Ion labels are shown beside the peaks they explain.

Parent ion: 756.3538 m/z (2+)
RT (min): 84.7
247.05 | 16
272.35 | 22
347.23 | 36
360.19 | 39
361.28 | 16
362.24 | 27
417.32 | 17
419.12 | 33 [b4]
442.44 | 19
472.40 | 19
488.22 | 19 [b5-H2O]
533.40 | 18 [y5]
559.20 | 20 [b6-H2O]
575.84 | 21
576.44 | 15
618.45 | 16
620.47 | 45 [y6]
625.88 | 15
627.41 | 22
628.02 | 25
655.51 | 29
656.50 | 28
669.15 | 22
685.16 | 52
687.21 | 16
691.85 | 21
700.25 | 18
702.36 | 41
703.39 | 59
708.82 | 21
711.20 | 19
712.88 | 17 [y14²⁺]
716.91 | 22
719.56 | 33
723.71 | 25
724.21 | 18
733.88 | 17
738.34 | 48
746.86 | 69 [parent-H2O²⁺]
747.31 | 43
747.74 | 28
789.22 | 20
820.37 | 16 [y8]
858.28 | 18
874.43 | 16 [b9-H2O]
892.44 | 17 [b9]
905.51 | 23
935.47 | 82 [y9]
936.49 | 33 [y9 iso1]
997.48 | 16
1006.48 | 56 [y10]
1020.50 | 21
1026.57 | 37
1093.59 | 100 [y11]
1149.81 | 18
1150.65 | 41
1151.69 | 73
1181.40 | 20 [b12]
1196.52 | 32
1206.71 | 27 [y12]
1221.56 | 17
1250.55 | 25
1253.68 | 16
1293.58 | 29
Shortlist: {"SSMLSADEASAMLAK": "99%"}
Modifications: none | Formula: C61H106N16O24S2 | Error: -5.1 ppm | Backbone bonds with an ion: 9 of 14 | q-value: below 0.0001 | From protein: tRNA-binding domain-containing protein (AB1Y20_011333, A0AB34IMX3) | Location: 122-136 | Protein's organism: Prymnesium parvum | Observed mass: 1510.693 Da

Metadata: The sample was obtained from Prymnesium parvum. Experimental condition: strain: 12B1; material: lyophilized cell pellet; extract: tryptic peptides (urea/SDS lysate). Proteins were digested with trypsin. Instrument and fragmentation method: Orbitrap Fusion, CID. Expect fragment mass errors of up to 0.5 m/z.